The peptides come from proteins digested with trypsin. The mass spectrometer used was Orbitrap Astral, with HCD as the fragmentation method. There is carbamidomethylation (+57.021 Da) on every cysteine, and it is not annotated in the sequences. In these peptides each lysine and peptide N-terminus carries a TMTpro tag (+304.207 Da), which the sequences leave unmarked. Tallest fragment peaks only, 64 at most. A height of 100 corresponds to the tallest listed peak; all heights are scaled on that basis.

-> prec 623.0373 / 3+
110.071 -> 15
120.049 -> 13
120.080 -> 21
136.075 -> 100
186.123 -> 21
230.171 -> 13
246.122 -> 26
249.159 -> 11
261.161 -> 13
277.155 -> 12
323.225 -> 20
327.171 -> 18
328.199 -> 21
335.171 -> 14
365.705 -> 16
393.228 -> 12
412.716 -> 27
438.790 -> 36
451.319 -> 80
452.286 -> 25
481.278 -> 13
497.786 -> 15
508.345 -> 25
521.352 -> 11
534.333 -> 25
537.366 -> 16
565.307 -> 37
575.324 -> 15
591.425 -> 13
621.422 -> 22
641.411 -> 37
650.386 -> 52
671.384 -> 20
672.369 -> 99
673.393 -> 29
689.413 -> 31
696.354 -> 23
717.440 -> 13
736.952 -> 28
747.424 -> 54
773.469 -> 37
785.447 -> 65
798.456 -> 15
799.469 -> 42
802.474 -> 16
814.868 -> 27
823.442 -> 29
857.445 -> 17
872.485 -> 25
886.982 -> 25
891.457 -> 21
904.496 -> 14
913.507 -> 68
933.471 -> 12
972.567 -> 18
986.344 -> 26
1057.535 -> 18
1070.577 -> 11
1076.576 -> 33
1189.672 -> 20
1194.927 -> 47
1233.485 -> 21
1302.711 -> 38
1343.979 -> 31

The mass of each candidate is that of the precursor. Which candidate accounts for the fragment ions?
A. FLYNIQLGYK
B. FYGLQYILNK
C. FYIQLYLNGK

It's B: FYGLQYILNK. Matches among the b and y ions: 2 for A, 7 for B and 3 for C.

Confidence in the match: 99%
Fragment matches: 451.319 is y1, 452.286 is b1, 672.369 is b3, 785.447 is b4, 913.507 is b5, 1076.576 is b6, 1189.672 is b7, 120.080 is immonium F, 136.075 is immonium Y